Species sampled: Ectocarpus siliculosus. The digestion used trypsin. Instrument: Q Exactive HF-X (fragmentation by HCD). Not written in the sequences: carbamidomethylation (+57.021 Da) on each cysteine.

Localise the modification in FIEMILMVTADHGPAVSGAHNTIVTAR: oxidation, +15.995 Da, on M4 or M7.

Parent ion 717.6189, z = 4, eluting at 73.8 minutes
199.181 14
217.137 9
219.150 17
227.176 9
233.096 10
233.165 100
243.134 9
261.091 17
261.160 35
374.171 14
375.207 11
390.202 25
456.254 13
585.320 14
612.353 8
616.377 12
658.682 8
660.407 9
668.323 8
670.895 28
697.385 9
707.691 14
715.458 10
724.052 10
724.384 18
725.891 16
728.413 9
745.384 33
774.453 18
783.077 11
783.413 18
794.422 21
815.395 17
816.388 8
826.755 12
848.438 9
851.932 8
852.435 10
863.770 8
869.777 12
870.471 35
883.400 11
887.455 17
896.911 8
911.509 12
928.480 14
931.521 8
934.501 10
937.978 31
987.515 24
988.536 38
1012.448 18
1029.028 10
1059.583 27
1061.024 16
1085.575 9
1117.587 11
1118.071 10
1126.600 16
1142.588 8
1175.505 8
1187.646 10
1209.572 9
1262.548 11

The modification sits at M7, so the peptide is FIEMILM(ox)VTADHGPAVSGAHNTIVTAR. Evidence: y21+++ at 707.691, y21++ at 1061.024 and y22++ at 1117.587. Fits M7. Does not fit M4.

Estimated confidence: 90%
Alternative assignments: FIEM(ox)ILMVTADHGPAVSGAHNTIVTAR (prob. 5%)
Annotation, assuming the first: 199.18 (int(IL-CO)); 227.18 (int(IL)); 233.10 (int(EM-CO)); 233.17 (a2+); 243.13 (int(IE)); 261.09 (int(EM)); 261.16 (b2+); 390.20 (b3+); 456.25 (y8++); 658.68 (y20+++); 660.41 (y6+); 697.39 (y14++); 707.69 (y21+++); 725.89 (y15++); 745.38 (y22+++); 774.45 (y7+); 783.08 (y23+++); 783.41 (y23+++ isotope); 794.42 (y16++); 826.76 (y24+++); 851.93 (y17++); 852.44 (y17++ isotope); 869.78 (y25+++); 887.46 (y18++); 911.51 (y8+); 937.98 (y19++); 987.52 (y20++); 1029.03 (y21-CH4SO++); 1061.02 (y21++); 1085.58 (y22-CH4SO++); 1117.59 (y22++); 1126.60 (y11+)